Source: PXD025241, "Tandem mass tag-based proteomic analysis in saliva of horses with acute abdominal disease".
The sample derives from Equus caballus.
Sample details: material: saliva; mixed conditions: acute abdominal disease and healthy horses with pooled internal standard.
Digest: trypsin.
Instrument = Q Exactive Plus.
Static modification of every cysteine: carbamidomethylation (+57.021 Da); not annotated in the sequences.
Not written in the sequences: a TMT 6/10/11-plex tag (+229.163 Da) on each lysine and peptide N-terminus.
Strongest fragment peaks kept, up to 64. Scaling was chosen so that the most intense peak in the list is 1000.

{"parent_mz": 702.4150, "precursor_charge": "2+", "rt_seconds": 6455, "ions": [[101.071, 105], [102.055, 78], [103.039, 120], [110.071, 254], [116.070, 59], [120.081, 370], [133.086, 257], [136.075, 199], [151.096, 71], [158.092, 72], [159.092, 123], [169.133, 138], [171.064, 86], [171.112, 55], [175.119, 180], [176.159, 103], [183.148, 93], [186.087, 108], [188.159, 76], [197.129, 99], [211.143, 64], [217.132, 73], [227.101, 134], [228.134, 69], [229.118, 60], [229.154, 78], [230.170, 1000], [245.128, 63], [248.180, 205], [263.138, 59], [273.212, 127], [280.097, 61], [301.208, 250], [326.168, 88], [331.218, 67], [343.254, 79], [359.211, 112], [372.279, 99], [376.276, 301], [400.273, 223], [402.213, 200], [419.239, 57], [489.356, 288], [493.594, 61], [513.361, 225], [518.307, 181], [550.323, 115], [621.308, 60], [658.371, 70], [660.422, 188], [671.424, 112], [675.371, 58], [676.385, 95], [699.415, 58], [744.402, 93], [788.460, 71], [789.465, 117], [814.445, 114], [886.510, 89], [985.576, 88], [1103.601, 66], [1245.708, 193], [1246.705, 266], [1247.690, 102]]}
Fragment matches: 175.119: y1; 419.239: y3; 518.307: y4; 744.402: y6; 301.208: b1; 400.273: b2; 513.361: b3; 660.422: b4; 886.510: b6; 985.576: b7; 158.092: y1-17; 402.213: y3-17; 273.212: a1; 372.279: a2; 326.168: internal PEV; 102.055: Imm-E; 120.081: Imm-F; 230.170: cleaved tag
First choice: AVLFPEVPFR
P(correct): 99%
Alternatives: -
PTMs: only the fixed ones
Molecular formula: C66[13C]4H107N14[15N]O15
Theoretical neutral mass: 1402.8176 Da
Share of listed intensity explained: 41%
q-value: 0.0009
Protein: Mucin 5AC, oligomeric mucus/gel-forming (A0A9L0SP35)
Position in protein: 492-501
Species: Equus caballus
Measured neutral mass: 1402.815 Da
Residues the ladder does not order: P5-E6, P8-F9